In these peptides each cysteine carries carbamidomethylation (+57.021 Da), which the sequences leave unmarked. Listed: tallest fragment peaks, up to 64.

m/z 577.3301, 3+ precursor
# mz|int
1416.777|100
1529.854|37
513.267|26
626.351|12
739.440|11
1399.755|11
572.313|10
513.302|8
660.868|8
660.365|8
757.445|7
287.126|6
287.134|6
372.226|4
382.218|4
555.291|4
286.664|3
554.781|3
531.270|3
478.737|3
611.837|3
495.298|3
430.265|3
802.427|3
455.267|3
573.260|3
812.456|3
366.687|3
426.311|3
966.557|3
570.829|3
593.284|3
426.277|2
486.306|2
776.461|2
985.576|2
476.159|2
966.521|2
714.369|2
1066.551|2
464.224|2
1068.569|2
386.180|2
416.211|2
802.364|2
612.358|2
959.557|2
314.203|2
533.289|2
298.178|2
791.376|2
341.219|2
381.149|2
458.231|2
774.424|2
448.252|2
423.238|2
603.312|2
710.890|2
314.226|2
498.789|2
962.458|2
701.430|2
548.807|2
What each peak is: [(572.313, "y5"), (286.664, "y5^2"), (1066.551, "y11"), (611.837, "y12^2"), (660.365, "y13^2"), (1416.777, "y14"), (1529.854, "y15"), (314.203, "b3"), (458.231, "y4-NH3"), (555.291, "y5-NH3"), (603.312, "y12-NH3^2"), (1399.755, "y14-NH3"), (372.226, "b7-H2O^2"), (570.829, "b12-H2O^2"), (660.868, "y13^2 iso1")]
Candidate: TVLPPRPAPSAAPNSVR
Estimated confidence: strong
Next best: none
Modified residues: none
Molecular formula: C76H128N24O22
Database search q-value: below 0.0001
Source protein: Basic proline-rich protein (BruAb1_1043, Q57D92)
Species: Brucella abortus
Precursor neutral mass: 1728.968 Da
Order not fixed by the main ion series: T1-V2, P7-A12, P13-R17

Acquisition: The sample originates from Brucella abortus. The sample: material: cell lysate; extract: Strep-tag affinity pull-down of MpcA (MagStrep XT beads). Cleaved with trypsin. Spectra from timsTOF Pro.